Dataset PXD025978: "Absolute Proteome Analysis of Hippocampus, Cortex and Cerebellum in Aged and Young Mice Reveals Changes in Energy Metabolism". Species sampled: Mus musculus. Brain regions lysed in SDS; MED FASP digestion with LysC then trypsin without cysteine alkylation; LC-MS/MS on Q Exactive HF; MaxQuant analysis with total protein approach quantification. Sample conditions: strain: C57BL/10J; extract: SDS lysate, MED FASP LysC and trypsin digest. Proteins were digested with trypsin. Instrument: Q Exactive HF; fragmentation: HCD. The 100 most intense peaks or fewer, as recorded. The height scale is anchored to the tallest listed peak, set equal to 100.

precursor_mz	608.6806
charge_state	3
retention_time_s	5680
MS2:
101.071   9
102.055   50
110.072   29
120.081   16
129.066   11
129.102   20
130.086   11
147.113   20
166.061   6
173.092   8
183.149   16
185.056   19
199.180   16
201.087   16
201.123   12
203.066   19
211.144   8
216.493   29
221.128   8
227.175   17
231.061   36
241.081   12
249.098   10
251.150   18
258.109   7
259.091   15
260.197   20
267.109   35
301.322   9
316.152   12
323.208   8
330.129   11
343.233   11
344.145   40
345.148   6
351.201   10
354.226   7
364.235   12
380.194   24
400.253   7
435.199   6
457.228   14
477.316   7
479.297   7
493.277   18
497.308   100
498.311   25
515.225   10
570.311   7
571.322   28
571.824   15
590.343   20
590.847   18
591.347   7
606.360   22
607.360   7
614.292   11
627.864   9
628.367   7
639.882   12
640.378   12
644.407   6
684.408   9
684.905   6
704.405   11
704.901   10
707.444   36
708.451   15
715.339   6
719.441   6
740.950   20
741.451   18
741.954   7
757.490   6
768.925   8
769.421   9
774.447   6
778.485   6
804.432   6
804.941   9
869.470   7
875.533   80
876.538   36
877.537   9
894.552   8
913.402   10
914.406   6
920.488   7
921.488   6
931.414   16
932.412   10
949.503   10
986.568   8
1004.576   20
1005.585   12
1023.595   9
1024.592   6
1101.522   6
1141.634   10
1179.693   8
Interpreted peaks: y1 +K 147.113, y3 +PV 343.233, y4 +G 400.253, y5 +P 497.308, y7 +PL 707.444, y7++ 354.226, y8 +A 778.485, y9 +P 875.533, y10 +E 1004.576, y11 +H 1141.634, y11++ 571.322, y12++ +I 627.864, y13++ +I 684.408, y14++ +L 740.950, b2 +DD 231.061, b3 +I 344.145, b4 +L 457.228, b5 +I 570.311, b8 +IHE 949.503, y1-H2O 129.102, y1-NH3 130.086, y10-H2O 986.568, a2 203.066, a3 316.152, int PL-CO 183.149, int IL-CO 199.180, int PL 211.144, int IL 227.175, int HE-H2O 249.098, int IH 251.150, int HE 267.109, int PGPV 351.201, int IIH 364.235, int IHE 380.194, int HEPA 435.199, int LIIH 477.316, int IIHE 493.277, E immonium 102.055, H immonium 110.072, b3 13C 345.148, y5 13C 498.311, y11++ 13C 571.824, y12++ 13C 628.367, y13++ 13C 684.905, y7 13C 708.451, y14++ 13C 741.451, y14++ 13C2 741.954, y9 13C 876.538, y9 13C2 877.537, y10 13C 1005.585
Suggested sequence: DDILIIHEPAPLPGPVK
Certainty: 99%
Theoretical neutral mass: 1823.0193 Da; Bonds covered: 13 of 16; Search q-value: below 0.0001; Residues the ladder does not order: P11-L12, P15-V16